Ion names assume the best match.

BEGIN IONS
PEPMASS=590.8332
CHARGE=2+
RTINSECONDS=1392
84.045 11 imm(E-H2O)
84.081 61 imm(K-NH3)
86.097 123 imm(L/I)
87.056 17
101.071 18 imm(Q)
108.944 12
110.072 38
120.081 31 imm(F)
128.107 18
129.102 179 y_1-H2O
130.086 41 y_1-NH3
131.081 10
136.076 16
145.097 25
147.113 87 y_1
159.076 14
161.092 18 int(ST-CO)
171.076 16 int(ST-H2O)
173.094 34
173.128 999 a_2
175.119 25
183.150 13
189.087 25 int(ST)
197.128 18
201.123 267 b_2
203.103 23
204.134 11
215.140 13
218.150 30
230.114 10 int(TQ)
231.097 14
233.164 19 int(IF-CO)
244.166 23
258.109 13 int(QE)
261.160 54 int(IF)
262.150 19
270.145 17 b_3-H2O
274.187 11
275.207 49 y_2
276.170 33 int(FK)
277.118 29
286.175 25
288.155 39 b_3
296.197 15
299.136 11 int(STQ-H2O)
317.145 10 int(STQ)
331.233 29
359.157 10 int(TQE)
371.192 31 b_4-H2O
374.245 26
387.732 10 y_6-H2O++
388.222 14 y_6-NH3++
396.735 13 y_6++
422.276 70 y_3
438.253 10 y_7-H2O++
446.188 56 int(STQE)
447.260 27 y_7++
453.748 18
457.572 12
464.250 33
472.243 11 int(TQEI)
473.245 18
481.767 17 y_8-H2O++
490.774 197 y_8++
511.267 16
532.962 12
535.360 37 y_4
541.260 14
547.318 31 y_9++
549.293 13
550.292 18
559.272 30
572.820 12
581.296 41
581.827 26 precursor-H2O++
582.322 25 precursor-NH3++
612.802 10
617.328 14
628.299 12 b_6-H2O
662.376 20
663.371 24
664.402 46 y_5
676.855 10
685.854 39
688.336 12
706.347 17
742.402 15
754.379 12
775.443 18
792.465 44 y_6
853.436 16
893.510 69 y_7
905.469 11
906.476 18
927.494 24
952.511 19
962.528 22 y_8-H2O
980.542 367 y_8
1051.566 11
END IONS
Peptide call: SISTQEIFKK
Assignment confidence: 0.99
Calculated mass: 1179.6499 Da; Intensity explained: 76%; From protein: Alcohol dehydrogenase (PSYICH_LOCUS13009, A0A9P0GIU0); Position in protein: 166-175; Taxon: Psylliodes chrysocephalus; Observed mass: 1179.652 Da; Order not fixed by the main ion series: none

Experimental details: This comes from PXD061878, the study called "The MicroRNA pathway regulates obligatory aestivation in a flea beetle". Sample source (organism): Psylliodes chrysocephalus. The protein sample was treated with trypsin for digestion. Spectra were recorded on Q Exactive using HCD fragmentation.